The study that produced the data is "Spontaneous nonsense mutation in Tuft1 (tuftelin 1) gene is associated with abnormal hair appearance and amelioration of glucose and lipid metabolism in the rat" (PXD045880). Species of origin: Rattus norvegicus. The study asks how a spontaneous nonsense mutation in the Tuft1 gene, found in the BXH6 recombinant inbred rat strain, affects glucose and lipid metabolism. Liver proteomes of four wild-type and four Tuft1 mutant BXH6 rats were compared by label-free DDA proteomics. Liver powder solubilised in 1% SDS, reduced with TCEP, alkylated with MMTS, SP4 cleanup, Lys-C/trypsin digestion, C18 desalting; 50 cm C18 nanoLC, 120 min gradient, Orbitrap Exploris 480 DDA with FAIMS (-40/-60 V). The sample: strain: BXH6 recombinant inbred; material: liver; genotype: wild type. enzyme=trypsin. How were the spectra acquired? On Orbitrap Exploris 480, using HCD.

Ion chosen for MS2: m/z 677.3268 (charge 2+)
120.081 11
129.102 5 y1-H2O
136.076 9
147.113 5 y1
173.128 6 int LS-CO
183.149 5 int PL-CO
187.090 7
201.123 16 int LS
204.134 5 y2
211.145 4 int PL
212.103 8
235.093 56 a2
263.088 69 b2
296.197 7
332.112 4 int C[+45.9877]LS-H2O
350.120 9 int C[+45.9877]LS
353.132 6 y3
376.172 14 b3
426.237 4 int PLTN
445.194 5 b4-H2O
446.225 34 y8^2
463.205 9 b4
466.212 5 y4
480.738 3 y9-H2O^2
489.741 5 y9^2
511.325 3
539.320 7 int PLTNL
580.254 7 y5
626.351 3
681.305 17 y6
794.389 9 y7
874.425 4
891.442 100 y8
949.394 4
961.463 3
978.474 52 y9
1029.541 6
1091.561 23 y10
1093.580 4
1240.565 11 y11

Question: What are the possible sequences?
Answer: LC[+45.9877]LSPLTNLC[+45.9877]GK
Probability correct: 99%
Other possibilities: n/a

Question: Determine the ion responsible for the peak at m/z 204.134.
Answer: mz=204.134; ion=y2; description=the last 2 residues (GK), charge 1+